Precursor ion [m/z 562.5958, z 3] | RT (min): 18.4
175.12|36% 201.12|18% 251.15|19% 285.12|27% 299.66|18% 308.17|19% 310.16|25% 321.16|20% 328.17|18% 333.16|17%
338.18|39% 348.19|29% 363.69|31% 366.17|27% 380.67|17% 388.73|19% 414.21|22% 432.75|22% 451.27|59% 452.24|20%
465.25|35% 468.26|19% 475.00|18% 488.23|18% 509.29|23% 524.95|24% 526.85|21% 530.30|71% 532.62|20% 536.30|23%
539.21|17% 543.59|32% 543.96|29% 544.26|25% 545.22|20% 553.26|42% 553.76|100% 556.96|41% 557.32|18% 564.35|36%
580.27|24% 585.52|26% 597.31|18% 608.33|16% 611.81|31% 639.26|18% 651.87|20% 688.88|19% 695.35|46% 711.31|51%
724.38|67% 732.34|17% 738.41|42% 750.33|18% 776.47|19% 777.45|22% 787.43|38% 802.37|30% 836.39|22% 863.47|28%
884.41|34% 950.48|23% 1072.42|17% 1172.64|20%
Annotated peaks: 724.38 y5; 451.27 y3; 338.18 y2; 175.12 y1; 564.35 y4; 884.41 y6; 802.37 b6; 366.17 b5^2; 321.16 y2-NH3
Plausible peptides:
1. HGK[GG]YMAC[Carbamidomethyl]C[Carbamidomethyl]LLYR [99%]
PTMs: a diglycine remnant of ubiquitin on K3, carbamidomethylation on C7 and carbamidomethylation on C8
Elemental formula: C72H112N22O19S3
Calculated mass: 1684.7636 Da
Matched intensity: 19%
Observed mass: 1684.766 Da

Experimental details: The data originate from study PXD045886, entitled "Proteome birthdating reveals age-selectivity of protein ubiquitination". Sampled organism(s): Homo sapiens. Proteins were cut into peptides with trypsin. Instrument used: Orbitrap Fusion Lumos. Fragmentation used: HCD.